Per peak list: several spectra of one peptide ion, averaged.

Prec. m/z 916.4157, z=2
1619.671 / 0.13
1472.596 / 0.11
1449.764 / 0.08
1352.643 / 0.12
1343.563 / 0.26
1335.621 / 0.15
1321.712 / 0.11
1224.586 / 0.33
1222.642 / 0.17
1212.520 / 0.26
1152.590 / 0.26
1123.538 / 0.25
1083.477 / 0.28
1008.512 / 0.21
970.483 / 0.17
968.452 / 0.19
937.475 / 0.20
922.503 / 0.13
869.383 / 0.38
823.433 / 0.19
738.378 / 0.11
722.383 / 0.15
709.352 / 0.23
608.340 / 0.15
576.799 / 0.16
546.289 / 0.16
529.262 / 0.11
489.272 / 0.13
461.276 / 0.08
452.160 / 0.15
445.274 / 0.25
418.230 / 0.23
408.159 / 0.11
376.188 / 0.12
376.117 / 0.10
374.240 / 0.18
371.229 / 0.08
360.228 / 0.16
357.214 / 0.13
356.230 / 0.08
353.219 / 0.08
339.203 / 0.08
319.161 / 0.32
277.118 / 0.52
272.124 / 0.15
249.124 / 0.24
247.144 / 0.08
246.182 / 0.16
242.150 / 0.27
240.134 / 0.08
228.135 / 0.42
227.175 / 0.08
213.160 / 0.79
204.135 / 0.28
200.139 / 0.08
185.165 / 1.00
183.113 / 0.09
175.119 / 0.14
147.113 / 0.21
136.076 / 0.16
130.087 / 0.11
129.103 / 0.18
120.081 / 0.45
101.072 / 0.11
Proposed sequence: IVFEMEDVC[Carbamidomethyl]YQVDGK (99%)
Mods: carbamidomethylation on C9
Molecular formula: C80H122N18O27S2
Order not shown by the fragments: I1-V2
Identified fragments: Imm-Q at 101.072, Imm-F at 120.081, y1-H2O at 129.103, y1-NH3 at 130.087, Imm-Y at 136.076, y1 at 147.113, a2 at 185.165, int. QV-CO at 200.139, y2 at 204.135, b2 at 213.160, int. QV at 228.135, int. VF at 247.144, int. FE-CO at 249.124, int. VDG at 272.124, int. FE at 277.118, y3 at 319.161, b3 at 360.228, int. MED at 376.117, int. VFE at 376.188, int. FEM at 408.159, y4 at 418.230, int. C[Carbamidomethyl]YQ at 452.160, a4 at 461.276, b4 at 489.272, y5-NH3 at 529.262, y5 at 546.289, y6 at 709.352, y7 at 869.383, y8 at 968.452, y9 at 1083.477, y10 at 1212.520, y11 at 1343.563, y12 at 1472.596, y13 at 1619.671

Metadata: The sample was taken from Escherichia coli. Ions fragmented via HCD.